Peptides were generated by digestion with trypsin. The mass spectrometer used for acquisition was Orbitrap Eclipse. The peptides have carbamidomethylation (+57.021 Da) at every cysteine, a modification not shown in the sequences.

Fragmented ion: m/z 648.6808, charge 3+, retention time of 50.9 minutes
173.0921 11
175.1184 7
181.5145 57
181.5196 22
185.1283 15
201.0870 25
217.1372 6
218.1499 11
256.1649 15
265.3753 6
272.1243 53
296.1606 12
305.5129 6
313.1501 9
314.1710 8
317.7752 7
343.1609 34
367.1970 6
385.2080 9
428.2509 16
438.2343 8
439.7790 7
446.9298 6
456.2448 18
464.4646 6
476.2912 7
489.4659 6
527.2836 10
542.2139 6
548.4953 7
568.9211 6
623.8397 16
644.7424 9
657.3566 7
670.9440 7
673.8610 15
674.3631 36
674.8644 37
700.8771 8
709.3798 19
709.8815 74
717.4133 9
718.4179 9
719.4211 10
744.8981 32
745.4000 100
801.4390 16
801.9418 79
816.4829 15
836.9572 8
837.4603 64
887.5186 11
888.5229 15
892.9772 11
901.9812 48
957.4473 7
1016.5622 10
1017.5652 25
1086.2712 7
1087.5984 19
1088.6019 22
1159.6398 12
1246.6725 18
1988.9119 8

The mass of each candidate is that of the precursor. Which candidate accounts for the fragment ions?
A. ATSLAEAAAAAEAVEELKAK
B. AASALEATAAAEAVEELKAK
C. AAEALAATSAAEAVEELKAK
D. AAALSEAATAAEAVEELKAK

C, namely AAEALAATSAAEAVEELKAK. In terms of matched b and y ions, the counts are 7 for A, 6 for B, 15 for C and 6 for D.

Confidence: secure
Explained peaks: y2 at 218.1499; y6 at 717.4133; y7 at 816.4829; y8 at 887.5186; y9 at 1016.5622; y10 at 1087.5984; y13++ at 673.8610; y14++ at 709.3798; y15++ at 744.8981; y16++ at 801.4390; y17++ at 836.9572; b3 at 272.1243; b4 at 343.1609; b5 at 456.2448; b6 at 527.2836; b5-H2O at 438.2343; a5 at 428.2509; internal ALA at 256.1649; internal EAL-H2O at 296.1606; internal EAL at 314.1710; internal AEAL at 385.2080; y10 M+1 at 1088.6019